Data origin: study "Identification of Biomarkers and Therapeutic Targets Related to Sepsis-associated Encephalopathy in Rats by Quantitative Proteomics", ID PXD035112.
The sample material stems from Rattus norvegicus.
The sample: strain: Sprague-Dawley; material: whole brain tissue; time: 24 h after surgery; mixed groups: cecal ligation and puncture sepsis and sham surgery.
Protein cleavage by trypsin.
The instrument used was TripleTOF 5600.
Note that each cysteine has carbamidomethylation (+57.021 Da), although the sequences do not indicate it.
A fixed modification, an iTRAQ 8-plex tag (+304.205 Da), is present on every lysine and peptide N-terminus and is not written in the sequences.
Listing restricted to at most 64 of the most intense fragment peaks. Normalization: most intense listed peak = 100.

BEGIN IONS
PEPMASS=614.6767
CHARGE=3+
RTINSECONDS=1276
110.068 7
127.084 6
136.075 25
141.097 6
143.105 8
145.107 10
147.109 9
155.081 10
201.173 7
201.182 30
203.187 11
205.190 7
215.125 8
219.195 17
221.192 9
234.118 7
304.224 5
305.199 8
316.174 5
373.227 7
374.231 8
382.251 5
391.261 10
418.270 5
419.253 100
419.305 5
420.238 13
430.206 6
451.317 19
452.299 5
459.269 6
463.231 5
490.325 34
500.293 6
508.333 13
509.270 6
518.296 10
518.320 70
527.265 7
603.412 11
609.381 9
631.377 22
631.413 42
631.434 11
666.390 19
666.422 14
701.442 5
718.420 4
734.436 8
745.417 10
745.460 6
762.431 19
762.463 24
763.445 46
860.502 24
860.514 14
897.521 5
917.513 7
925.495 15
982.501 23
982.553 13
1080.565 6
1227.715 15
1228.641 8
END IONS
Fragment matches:
- 419.253: b(1)
- 518.320: b(2)
- 763.445: y(5)
- 631.413: b(3)
- 490.325: a(2)
- 136.075: immonium Y
- 762.463: b(4)
- 451.317: y(1)
- 925.495: b(5)
- 860.514: y(6)
- 508.333: y(2)
- 603.412: a(3)
- 745.417: b(4)-17
- 155.081: internal-GP
- 391.261: a(1)
- 609.381: y(3)
- 305.199: y(3)^2+
- 917.513: y(7)
- 373.227: y(5)-18^2+
- 127.084: internal-GP-28
- 459.269: y(7)^2+
- 745.460: y(5)-18
Interpretation: NVLMYGPPGTGK
Estimated probability: 0.99
Next best: -
Mods: only the fixed ones
Monoisotopic mass: 1841.0331 Da
Backbone bonds with an ion: 10 of 11
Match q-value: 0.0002
Protein match: ATPase family AAA domain-containing protein 3A (Atad3a, Q3KRE0)
Taxon: Rattus norvegicus